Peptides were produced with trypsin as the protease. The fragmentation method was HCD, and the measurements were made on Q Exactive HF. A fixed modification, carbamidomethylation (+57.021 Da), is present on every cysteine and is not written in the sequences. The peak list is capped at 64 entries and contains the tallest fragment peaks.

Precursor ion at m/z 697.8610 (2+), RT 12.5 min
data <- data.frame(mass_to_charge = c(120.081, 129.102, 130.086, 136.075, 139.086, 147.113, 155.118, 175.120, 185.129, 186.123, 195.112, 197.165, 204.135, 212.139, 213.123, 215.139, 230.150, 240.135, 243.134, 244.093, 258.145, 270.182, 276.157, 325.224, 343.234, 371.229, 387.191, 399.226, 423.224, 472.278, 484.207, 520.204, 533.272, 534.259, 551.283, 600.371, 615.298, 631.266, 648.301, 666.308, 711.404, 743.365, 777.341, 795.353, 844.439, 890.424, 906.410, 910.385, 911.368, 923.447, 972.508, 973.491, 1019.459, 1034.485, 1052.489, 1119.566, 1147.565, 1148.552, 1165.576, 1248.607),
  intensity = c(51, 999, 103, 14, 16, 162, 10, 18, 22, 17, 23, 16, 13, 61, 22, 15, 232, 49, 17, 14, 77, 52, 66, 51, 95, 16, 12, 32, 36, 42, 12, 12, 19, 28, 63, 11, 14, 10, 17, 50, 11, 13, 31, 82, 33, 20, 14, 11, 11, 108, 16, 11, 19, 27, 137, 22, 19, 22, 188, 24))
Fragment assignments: 120.081: imm F, 129.102: y1-H2O, 130.086: y1-NH3, 147.113: y1, 212.139: b2-H2O, 213.123: b2-NH3, 215.139: int LE-CO, 230.150: b2, 243.134: int LE, 244.093: int DQ, 258.145: y2-H2O, 276.157: y2, 325.224: b3-H2O, 343.234: b3, 371.229: int KLE, 423.224: y3, 472.278: b4, 520.204: int EDQF, 533.272: y4-H2O, 534.259: y4-NH3, 551.283: y4, 600.371: b5, 648.301: y5-H2O, 666.308: y5, 711.404: b6-H2O, 777.341: y6-H2O, 795.353: y6, 844.439: b7, 923.447: y7, 972.508: b8, 1034.485: y8-H2O, 1052.489: y8, 1119.566: b9, 1147.565: y9-H2O, 1148.552: y9-NH3, 1165.576: y9, 1248.607: b10
Best hit: TKLEKEDQFEK
How sure: near certain, 99%
Modifications: none | Calculated mass: 1393.7089 Da | Matched intensity: 87% | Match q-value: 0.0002 | Order taken from the database: T1-K2